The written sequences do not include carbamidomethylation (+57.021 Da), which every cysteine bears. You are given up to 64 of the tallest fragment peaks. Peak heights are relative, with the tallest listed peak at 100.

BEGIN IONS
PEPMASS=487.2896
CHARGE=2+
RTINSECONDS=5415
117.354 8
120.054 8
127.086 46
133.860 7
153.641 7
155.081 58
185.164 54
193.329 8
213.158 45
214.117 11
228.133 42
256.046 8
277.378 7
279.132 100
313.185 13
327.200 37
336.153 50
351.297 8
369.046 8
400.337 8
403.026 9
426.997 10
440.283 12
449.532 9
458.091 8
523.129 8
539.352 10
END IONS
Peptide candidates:
* VIINVVGPY, 0.99
Modifications: none
Elemental formula: C47H76N10O12
Matched intensity: 80%
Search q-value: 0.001
Marked peaks: y2 (279.132); GP internal (155.081); a2 (185.164); y3 (336.153); GP-CO internal (127.086); b2 (213.158); IN internal (228.133); INV internal (327.200); NVV internal (313.185); b4 (440.283); NV internal (214.117); b5 (539.352)

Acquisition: Sample species: Brugia malayi. Sample conditions: material: whole worms; time: adult female; treatment: PNGase F deglycosylation in 18O water; extract: total tryptic peptides (no enrichment). Proteolysis was carried out with trypsin. Data were collected with HCD fragmentation on Q Exactive.